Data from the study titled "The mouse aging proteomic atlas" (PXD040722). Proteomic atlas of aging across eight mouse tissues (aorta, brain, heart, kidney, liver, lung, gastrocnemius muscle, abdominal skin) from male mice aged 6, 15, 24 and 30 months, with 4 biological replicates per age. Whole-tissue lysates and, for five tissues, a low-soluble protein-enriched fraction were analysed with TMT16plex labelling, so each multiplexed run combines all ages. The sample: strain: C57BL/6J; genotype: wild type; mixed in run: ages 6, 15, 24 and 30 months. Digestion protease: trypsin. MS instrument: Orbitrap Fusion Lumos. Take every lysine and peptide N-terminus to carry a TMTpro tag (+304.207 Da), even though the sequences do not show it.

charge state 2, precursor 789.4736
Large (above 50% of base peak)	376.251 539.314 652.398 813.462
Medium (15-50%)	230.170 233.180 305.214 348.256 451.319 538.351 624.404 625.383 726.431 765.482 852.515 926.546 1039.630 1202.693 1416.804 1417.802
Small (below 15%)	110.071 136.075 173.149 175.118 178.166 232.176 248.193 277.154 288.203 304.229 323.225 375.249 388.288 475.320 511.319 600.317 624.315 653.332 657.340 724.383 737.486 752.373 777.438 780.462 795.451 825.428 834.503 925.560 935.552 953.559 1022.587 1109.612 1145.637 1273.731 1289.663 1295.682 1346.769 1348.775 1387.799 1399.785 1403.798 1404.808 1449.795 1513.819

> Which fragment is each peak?
451.319 -> y1 | 538.351 -> y2 | 625.383 -> y3 | 726.431 -> y4 | 813.462 -> y5 | 926.546 -> y6 | 1039.630 -> y7 | 1202.693 -> y8 | 376.251 -> b1 | 539.314 -> b2 | 652.398 -> b3 | 765.482 -> b4 | 852.515 -> b5 | 953.559 -> b6 | 795.451 -> y5-18 | 834.503 -> b5-18 | 935.552 -> b6-18 | 1022.587 -> b7-18 | 1109.612 -> b8-18 | 348.256 -> a1 | 511.319 -> a2 | 624.404 -> a3 | 737.486 -> a4 | 925.560 -> a6 | 780.462 -> p-18(2+) | 277.154 -> int YL | 136.075 -> Imm-Y | 305.214 -> whole tag

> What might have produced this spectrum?
AYLLSTSSK (prob. 99%)

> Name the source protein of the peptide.
Radial spoke head protein 4 homolog A (Rsph4a, Q8BYM7), residues 215 to 223.